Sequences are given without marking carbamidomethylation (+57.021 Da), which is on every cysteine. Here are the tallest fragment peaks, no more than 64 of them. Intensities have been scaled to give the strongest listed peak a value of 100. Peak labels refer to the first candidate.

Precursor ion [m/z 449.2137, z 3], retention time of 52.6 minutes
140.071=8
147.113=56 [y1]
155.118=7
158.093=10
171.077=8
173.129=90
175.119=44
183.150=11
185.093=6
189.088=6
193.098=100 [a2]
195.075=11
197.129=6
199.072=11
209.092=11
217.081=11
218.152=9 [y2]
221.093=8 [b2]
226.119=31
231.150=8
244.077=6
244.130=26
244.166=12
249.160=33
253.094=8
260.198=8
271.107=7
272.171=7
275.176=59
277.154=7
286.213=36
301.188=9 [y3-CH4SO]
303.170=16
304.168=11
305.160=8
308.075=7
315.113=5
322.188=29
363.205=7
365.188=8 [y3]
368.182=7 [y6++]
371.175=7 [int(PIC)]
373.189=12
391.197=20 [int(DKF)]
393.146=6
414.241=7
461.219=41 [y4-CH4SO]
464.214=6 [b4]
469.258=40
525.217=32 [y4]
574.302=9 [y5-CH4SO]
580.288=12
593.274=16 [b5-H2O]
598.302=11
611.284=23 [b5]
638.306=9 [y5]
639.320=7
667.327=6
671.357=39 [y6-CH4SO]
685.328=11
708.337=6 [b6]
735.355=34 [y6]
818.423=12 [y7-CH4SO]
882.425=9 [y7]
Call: GYDKFPICM(ox)AK
Reliability: 0.99
Mods: oxidation on M9; Formula: C60H92N14O17S2; Precursor error: -1.0 ppm; Intensity explained: 40%; Protein: C-1-tetrahydrofolate synthase, cytoplasmic (101743494, A0A8R1WIE0); Precursor neutral mass: 1344.619 Da; Residues whose order the peaks leave open: G1-Y2, D3-K4

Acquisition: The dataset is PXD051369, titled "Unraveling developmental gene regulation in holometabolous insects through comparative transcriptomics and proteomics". The biological material was derived from Bombyx mori. Sample details: material: whole animal; time: pupa, day 3 post-pupation; stage: pupa. The proteins were cleaved with trypsin. How were the spectra acquired? On Orbitrap Exploris 480, using HCD.